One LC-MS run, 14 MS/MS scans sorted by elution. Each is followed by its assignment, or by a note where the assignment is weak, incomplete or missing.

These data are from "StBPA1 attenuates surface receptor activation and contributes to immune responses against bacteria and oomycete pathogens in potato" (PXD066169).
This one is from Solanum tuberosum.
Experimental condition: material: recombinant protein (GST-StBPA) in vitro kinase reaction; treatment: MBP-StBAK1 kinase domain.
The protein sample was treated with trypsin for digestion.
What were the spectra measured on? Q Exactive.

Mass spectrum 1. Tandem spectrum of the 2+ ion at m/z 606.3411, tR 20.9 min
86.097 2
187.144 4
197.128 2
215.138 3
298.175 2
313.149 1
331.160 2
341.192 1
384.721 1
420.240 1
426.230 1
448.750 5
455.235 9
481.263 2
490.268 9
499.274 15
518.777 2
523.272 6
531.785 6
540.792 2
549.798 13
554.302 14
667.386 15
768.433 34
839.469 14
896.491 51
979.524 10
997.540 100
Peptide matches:
  ITTGATIVNH(cam)K (prob. 70%)
  ITTGATIVNHK(cam) (prob. 5%)
The doubt is over which residue is modified.
Fragment annotation for the first candidate:
| m/z | ion |
|---|---|
| 341.192 | y2 |
| 455.235 | y3 |
| 554.302 | y4 |
| 667.386 | y5 |
| 768.433 | y6 |
| 384.721 | y6 2+ |
| 839.469 | y7 |
| 420.240 | y7 2+ |
| 896.491 | y8 |
| 448.750 | y8 2+ |
| 997.540 | y9 |
| 499.274 | y9 2+ |
| 549.798 | y10 2+ |
| 215.138 | b2 |
| 979.524 | y9-H2O |
| 490.268 | y9-H2O 2+ |
| 540.792 | y10-H2O 2+ |
| 197.128 | b2-H2O |
| 298.175 | b3-H2O |
| 426.230 | b5-H2O |
| 187.144 | a2 |
| 331.160 | int TTGA |
| 86.097 | imm(L/I) |

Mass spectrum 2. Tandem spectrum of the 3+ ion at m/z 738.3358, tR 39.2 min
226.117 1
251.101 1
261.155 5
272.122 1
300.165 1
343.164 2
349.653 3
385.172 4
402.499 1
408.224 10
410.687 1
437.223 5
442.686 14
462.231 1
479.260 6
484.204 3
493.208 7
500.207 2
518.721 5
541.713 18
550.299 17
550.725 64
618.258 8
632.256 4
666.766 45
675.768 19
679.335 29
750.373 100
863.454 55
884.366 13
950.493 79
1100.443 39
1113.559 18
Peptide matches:
  (cam)-NKHM(ox)NADTDYSIAEAAFNK (prob. 55%)
  NK(cam)HM(ox)NADTDYSIAEAAFNK (prob. 15%)
The doubt is over which residue is modified.
Fragment annotation for the first candidate:
| m/z | ion |
|---|---|
| 261.155 | y2 |
| 408.224 | y3 |
| 479.260 | y4 |
| 550.299 | y5 |
| 679.335 | y6 |
| 750.373 | y7 |
| 863.454 | y8 |
| 950.493 | y9 |
| 1113.559 | y10 |
| 300.165 | b2 |
| 437.223 | b3 |
| 349.653 | b5 2+ |
| 385.172 | b6 2+ |
| 884.366 | b7 |
| 442.686 | b7 2+ |
| 493.208 | b8 2+ |
| 1100.443 | b9 |
| 550.725 | b9 2+ |
| 632.256 | b10 2+ |
| 675.768 | b11 2+ |
| 462.231 | y4-NH3 |
| 484.204 | b8-H2O 2+ |
| 541.713 | b9-H2O 2+ |
| 666.766 | b11-H2O 2+ |
| 251.101 | int YS |
| 272.122 | int AEA |

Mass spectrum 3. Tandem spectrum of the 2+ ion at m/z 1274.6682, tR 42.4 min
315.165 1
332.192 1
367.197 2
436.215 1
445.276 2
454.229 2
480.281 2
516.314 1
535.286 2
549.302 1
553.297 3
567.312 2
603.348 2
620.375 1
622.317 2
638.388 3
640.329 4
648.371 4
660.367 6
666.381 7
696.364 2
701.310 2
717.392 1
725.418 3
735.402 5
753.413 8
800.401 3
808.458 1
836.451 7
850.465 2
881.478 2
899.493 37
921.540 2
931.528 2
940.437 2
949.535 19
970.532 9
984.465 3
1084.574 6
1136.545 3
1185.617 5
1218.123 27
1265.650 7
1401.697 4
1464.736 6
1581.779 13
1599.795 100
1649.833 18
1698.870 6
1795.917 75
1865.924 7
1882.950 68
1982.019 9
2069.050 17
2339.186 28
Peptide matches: no reliable match

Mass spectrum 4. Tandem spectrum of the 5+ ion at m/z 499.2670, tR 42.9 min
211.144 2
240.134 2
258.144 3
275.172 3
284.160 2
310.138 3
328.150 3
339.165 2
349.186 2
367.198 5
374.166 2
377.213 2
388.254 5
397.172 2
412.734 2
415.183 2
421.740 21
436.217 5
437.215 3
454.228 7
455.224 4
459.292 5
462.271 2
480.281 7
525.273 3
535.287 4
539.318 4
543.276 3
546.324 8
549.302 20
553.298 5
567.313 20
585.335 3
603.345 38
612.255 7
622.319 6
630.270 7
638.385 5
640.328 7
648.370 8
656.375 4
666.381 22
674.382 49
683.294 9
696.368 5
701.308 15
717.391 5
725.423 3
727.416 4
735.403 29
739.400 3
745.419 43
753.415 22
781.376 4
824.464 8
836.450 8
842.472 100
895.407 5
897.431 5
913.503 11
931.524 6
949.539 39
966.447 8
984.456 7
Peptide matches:
  LPPTASVSPVPTESTNAPAAGSAIQK as its M+1 isotope (prob. 99%)
Fragment annotation:
| m/z | ion |
|---|---|
| 275.172 | y2 |
| 388.254 | y3 |
| 459.292 | y4 |
| 546.324 | y5 |
| 603.345 | y6 |
| 674.382 | y7 |
| 745.419 | y8 |
| 842.472 | y9 |
| 421.740 | y9 2+ |
| 913.503 | y10 |
| 211.144 | b2 |
| 480.281 | b5 |
| 567.313 | b6 |
| 666.381 | b7 |
| 753.415 | b8 |
| 949.539 | b10 |
| 258.144 | y2-NH3 |
| 585.335 | y6-H2O |
| 656.375 | y7-H2O |
| 727.416 | y8-H2O |
| 824.464 | y9-H2O |
| 412.734 | y9-H2O 2+ |
| 462.271 | b5-H2O |
| 549.302 | b6-H2O |
| 648.370 | b7-H2O |
| 735.403 | b8-H2O |
| 931.524 | b10-H2O |
| 539.318 | a6 |
| 638.385 | a7 |
| 725.423 | a8 |
| 240.134 | int APA |
| 284.160 | int VSP |
| 310.138 | int PTE-H2O |
| 328.150 | int PTE |
| 367.198 | int PPTA |
| 374.166 | int STNA |
| 415.183 | int PTES |
| 454.228 | int PPTAS |
| 455.224 | int PAAGSA |
| 543.276 | int PTASVS |
| 553.298 | int PPTASV |
| 630.270 | int PTESTN |

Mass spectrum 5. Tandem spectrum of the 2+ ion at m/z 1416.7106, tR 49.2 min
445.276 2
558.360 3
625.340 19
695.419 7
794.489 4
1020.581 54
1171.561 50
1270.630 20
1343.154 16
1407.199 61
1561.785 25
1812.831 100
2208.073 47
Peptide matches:
  RKPQDHFFDVPAEEDPEVHLGQLK as its M+1 isotope (prob. 90%)
Fragment annotation:
| m/z | ion |
|---|---|
| 445.276 | y4 |
| 558.360 | y5 |
| 695.419 | y6 |
| 794.489 | y7 |
| 1020.581 | y9 |
| 1561.785 | y14 |
| 625.340 | b5 |
| 1171.561 | b9 |
| 1270.630 | b10 |
| 1343.154 | b23 2+ |
| 1407.199 | parent-H2O 2+ |

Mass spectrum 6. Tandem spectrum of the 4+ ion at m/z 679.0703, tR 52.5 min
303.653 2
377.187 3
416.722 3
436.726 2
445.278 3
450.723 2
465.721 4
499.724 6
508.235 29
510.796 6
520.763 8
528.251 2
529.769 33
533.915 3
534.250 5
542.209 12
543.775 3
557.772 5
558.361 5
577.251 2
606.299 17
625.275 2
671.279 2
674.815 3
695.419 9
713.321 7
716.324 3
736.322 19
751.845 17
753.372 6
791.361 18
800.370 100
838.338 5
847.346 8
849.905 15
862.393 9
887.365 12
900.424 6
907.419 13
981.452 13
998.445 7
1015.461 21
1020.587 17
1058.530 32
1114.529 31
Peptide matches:
  KPQDHFFDVPAEEDPEVHLGQLK with a calcium ion in place of two protons (+37.947 Da); the site is not settled (prob. 90%)
Fragment annotation:
| m/z | ion |
|---|---|
| 445.278 | y4 |
| 558.361 | y5 |
| 695.419 | y6 |
| 1020.587 | y9 |
| 510.796 | y9 2+ |
| 716.324 | y12 2+ |
| 751.845 | y13 2+ |
| 800.370 | y14 2+ |
| 533.915 | y14 3+ |
| 849.905 | y15 2+ |
| 907.419 | y16 2+ |
| 862.393 | y22 3+ |
| 606.299 | b5 |
| 303.653 | b5 2+ |
| 753.372 | b6 |
| 377.187 | b6 2+ |
| 450.723 | b7 2+ |
| 1015.461 | b8 |
| 508.235 | b8 2+ |
| 1114.529 | b9 |
| 557.772 | b9 2+ |
| 847.346 | b14 2+ |
| 791.361 | y14-H2O 2+ |
| 998.445 | b8-NH3 |
| 499.724 | b8-NH3 2+ |
| 838.338 | b14-H2O 2+ |
| 887.365 | b15-NH3 2+ |
| 674.815 | parent-NH3 4+ |
| 625.275 | int PQDHF |

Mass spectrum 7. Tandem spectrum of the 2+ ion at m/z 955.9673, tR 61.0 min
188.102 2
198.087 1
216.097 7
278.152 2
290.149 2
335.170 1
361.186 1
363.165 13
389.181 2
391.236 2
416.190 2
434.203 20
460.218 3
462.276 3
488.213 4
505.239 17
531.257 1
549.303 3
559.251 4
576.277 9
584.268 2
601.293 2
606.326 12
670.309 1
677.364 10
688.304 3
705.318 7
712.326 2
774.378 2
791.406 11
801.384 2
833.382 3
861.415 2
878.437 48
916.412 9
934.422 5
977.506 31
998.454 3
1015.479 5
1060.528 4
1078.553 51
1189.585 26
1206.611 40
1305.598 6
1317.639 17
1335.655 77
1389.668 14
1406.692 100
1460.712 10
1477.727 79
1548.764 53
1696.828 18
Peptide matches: no reliable match

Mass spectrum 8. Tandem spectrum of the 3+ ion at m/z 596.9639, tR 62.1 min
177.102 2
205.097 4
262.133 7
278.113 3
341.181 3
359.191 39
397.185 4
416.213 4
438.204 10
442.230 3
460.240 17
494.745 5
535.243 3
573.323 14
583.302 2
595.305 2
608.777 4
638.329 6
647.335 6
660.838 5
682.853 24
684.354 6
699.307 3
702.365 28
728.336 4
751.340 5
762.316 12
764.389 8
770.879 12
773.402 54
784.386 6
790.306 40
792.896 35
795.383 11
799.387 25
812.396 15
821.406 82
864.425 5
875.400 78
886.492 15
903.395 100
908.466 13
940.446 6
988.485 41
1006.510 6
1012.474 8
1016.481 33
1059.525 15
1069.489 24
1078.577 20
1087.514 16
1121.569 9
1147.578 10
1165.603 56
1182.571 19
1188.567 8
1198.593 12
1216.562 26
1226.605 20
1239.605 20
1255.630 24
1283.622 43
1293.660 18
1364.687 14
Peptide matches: no confident match

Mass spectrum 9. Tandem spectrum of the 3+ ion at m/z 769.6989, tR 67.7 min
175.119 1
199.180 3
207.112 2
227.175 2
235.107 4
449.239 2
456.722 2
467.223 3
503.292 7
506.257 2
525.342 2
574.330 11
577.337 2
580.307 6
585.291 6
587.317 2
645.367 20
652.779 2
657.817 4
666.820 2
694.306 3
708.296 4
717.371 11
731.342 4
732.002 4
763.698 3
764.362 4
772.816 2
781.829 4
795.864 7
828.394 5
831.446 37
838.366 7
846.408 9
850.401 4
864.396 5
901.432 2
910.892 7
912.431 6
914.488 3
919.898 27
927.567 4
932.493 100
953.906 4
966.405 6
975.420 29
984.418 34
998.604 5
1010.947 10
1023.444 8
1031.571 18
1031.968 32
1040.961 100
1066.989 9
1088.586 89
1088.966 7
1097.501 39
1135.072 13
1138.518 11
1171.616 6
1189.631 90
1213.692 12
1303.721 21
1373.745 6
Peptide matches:
  LLLEYLEEKYEEHLYER with a calcium ion in place of two protons (+37.947 Da); the site is not settled (prob. 90%)
Fragment annotation:
| m/z | ion |
|---|---|
| 175.119 | y1 |
| 467.223 | y3 |
| 580.307 | y4 |
| 717.371 | y5 |
| 846.408 | y6 |
| 1138.518 | y8 |
| 781.829 | y11 2+ |
| 838.366 | y12 2+ |
| 919.898 | y13 2+ |
| 984.418 | y14 2+ |
| 1040.961 | y15 2+ |
| 694.306 | y15 3+ |
| 1097.501 | y16 2+ |
| 732.002 | y16 3+ |
| 227.175 | b2 |
| 912.431 | b7 |
| 585.291 | b9 2+ |
| 666.820 | b10 2+ |
| 731.342 | b11 2+ |
| 795.864 | b12 2+ |
| 864.396 | b13 2+ |
| 1066.989 | b16 2+ |
| 828.394 | y6-H2O |
| 772.816 | y11-H2O 2+ |
| 910.892 | y13-H2O 2+ |
| 975.420 | y14-H2O 2+ |
| 657.817 | b10-H2O 2+ |
| 199.180 | a2 |
| 763.698 | parent-H2O 3+ |

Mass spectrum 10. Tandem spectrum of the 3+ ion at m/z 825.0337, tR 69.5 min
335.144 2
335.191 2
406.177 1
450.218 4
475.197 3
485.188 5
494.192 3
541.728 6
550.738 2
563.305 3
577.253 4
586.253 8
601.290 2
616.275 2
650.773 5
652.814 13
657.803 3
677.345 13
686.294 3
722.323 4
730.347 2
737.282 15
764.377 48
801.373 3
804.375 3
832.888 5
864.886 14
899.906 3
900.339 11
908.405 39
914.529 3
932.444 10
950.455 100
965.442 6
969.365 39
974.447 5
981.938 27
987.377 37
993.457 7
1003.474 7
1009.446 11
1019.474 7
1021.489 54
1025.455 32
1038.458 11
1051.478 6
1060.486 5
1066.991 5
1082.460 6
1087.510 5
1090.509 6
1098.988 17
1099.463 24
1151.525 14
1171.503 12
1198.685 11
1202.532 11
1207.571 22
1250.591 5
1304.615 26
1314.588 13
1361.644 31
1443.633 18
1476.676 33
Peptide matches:
  EFFSFSGDIEYLEM(ox)K(cam)GESER (prob. 50%)
  EFFSFSGDIEYLEM(ox)KGE(cam)SER (prob. 5%)
  EFFSFSGDIEYLE(cam)M(ox)KGESER (prob. 5%)
  EFFSFSGDIEYLEM(ox)KGESE(cam)R (prob. 5%)
The doubt is over which residue is modified.
Fragment annotation for the first candidate:
| m/z | ion |
|---|---|
| 577.253 | y5 |
| 1038.458 | y8 |
| 1151.525 | y9 |
| 1314.588 | y10 |
| 657.803 | y10 2+ |
| 1443.633 | y11 |
| 722.323 | y11 2+ |
| 864.886 | y14 2+ |
| 908.405 | y15 2+ |
| 981.938 | y16 2+ |
| 1025.455 | y17 2+ |
| 1098.988 | y18 2+ |
| 974.447 | y8-CH4SO |
| 1250.591 | y10-CH4SO |
| 832.888 | y14-CH4SO 2+ |
| 993.457 | y17-CH4SO 2+ |
| 1066.991 | y18-CH4SO 2+ |
| 406.177 | b3-H2O |

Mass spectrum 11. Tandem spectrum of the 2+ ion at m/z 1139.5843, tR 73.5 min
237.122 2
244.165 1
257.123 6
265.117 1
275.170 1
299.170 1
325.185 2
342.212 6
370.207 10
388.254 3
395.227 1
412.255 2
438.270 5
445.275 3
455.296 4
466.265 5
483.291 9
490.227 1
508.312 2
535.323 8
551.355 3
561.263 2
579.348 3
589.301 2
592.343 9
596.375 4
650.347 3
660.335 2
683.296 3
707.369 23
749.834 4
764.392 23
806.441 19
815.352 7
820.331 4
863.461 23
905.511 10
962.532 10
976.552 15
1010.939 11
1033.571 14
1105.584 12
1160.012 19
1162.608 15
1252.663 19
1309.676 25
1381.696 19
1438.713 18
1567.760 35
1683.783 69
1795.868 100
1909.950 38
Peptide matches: none found

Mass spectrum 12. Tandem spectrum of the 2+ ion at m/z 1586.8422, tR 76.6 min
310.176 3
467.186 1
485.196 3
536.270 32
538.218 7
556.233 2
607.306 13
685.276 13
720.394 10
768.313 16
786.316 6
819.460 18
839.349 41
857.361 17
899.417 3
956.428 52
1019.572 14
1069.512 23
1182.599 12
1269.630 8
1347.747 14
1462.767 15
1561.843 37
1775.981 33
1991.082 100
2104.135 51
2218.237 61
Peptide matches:
  (cam)-DPQSAETAVLLSGATIVDQSISIVLAPEYK (prob. 70%)
Fragment annotation:
| m/z | ion |
|---|---|
| 310.176 | y2 |
| 536.270 | y4 |
| 607.306 | y5 |
| 720.394 | y6 |
| 819.460 | y7 |
| 1019.572 | y9 |
| 1347.747 | y12 |
| 1462.767 | y13 |
| 1561.843 | y14 |
| 1775.981 | y16 |
| 1991.082 | y19 |
| 2104.135 | y20 |
| 485.196 | b4 |
| 556.233 | b5 |
| 685.276 | b6 |
| 786.316 | b7 |
| 857.361 | b8 |
| 956.428 | b9 |
| 1069.512 | b10 |
| 1182.599 | b11 |
| 1269.630 | b12 |
| 467.186 | b4-H2O |
| 538.218 | b5-H2O |
| 768.313 | b7-H2O |
| 839.349 | b8-H2O |

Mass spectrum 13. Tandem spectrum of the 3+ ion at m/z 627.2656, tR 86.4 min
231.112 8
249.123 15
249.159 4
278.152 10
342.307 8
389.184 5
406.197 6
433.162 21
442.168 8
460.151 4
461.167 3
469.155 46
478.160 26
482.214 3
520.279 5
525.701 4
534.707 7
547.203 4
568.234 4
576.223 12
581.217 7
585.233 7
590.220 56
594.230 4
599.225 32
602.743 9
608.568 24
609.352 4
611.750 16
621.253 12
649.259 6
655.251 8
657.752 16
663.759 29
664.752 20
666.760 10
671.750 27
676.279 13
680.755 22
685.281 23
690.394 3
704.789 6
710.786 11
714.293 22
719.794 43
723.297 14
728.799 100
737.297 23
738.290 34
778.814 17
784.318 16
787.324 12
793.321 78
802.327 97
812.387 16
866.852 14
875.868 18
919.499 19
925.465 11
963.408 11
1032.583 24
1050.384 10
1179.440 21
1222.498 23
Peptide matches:
  EFFSFSGDIEYLEMK + a calcium ion in place of two protons (+37.947 Da) (site open) (prob. 90%)
Fragment annotation:
| m/z | ion |
|---|---|
| 278.152 | y2 |
| 520.279 | y4 |
| 812.387 | y6 |
| 925.465 | y7 |
| 568.234 | y9 2+ |
| 1222.498 | y10 |
| 611.750 | y10 2+ |
| 685.281 | y11 2+ |
| 728.799 | y12 2+ |
| 875.868 | y14 2+ |
| 389.184 | y3-H2O |
| 602.743 | y10-H2O 2+ |
| 676.279 | y11-H2O 2+ |
| 719.794 | y12-H2O 2+ |
| 793.321 | y13-H2O 2+ |
| 1050.384 | b9-H2O |
| 249.123 | a2 |
| 621.253 | parent-H2O 3+ |
| 406.197 | int IEY |

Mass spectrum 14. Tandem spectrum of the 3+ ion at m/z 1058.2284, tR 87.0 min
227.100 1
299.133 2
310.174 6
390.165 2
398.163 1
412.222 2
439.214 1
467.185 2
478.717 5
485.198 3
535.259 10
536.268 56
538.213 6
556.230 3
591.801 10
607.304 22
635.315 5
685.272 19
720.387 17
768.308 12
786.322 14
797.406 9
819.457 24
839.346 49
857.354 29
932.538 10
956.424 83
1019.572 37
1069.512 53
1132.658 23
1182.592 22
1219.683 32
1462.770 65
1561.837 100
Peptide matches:
  (cam)-DPQSAETAVLLSGATIVDQSISIVLAPEYK (prob. 40%)
  D(cam)PQSAETAVLLSGATIVDQSISIVLAPEYK (prob. 25%)
The doubt is over which residue is modified.
Fragment annotation for the first candidate:
| m/z | ion |
|---|---|
| 310.174 | y2 |
| 439.214 | y3 |
| 536.268 | y4 |
| 607.304 | y5 |
| 720.387 | y6 |
| 819.457 | y7 |
| 932.538 | y8 |
| 1019.572 | y9 |
| 1132.658 | y10 |
| 1219.683 | y11 |
| 1462.770 | y13 |
| 1561.837 | y14 |
| 398.163 | b3 |
| 485.198 | b4 |
| 556.230 | b5 |
| 685.272 | b6 |
| 786.322 | b7 |
| 857.354 | b8 |
| 956.424 | b9 |
| 1069.512 | b10 |
| 1182.592 | b11 |
| 467.185 | b4-H2O |
| 768.308 | b7-H2O |
| 839.346 | b8-H2O |
| 227.100 | int PE |
| 390.165 | int PEY |